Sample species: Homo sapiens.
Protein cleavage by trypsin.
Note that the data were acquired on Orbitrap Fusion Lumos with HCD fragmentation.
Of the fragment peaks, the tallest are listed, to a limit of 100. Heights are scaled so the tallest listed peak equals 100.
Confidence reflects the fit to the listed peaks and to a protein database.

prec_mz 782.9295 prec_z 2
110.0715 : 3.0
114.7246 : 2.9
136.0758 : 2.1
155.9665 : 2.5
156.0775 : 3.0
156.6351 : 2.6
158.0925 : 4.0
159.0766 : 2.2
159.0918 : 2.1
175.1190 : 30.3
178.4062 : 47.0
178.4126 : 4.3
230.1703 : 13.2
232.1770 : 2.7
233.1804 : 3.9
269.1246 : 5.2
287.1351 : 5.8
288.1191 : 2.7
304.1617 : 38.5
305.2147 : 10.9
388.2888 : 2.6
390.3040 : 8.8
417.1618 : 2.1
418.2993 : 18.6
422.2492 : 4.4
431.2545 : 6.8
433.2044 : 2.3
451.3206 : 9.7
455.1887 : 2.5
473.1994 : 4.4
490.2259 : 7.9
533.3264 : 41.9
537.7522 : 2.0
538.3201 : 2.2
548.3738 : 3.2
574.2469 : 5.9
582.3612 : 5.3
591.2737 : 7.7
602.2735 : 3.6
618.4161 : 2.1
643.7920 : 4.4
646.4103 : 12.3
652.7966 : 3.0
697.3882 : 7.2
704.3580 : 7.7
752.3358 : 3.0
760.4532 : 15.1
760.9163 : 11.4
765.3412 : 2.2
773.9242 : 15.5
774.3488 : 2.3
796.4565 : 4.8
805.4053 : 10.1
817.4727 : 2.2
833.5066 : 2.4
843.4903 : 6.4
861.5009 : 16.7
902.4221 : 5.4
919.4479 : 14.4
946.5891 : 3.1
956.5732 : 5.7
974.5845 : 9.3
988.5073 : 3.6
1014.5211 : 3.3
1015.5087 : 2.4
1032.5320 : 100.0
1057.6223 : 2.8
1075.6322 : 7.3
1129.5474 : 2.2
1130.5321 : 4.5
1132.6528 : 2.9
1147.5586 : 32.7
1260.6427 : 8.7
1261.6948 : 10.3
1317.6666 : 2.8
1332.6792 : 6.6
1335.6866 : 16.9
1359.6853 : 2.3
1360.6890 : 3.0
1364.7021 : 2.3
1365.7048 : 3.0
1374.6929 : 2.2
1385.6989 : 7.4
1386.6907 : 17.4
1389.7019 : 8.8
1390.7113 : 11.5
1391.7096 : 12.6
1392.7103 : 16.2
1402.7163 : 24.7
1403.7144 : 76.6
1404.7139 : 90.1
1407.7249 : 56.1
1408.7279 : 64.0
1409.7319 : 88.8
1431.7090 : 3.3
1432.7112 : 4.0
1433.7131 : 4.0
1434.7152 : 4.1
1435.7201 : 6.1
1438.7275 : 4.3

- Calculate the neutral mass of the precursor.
  M = (m/z − 1.00728) × 2 = 1563.844 Da.

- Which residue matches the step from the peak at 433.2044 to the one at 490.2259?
  The residue matching the gap of 57.0215 is glycine (G), residue mass 57.0215.

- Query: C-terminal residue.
  The residue is arginine (R).

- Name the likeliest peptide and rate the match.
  {"(tmtpro)-LDINTLTGEER": 0.99}

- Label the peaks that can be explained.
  {"y1-NH3": 158.09, "y1": 175.12, "y2-NH3": 287.14, "internal TGE": 288.12, "y2": 304.16, "intact tag": 305.21, "a1": 390.30, "internal TGEE": 417.16, "b1": 418.30, "y3": 433.20, "y4-NH3": 473.20, "y4": 490.23, "b2": 533.33, "y5-NH3": 574.25, "y5": 591.27, "a3": 618.42, "b3": 646.41, "y6": 704.36, "b4": 760.45, "parent-H2O 2+": 773.92, "y7": 805.41, "a5": 833.51, "b5-H2O": 843.49, "b5": 861.50, "y8-NH3": 902.42, "y8": 919.45, "a6": 946.59, "b6-H2O": 956.57, "b6": 974.58, "y9-H2O": 1014.52, "y9-NH3": 1015.51, "y9": 1032.53, "b7-H2O": 1057.62, "b7": 1075.63, "y10-H2O": 1129.55, "y10-NH3": 1130.53, "b8": 1132.65, "y10": 1147.56, "b9": 1261.69}

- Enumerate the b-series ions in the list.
  b1, b2, b3, b4, b5, b6, b7, b8 and b9.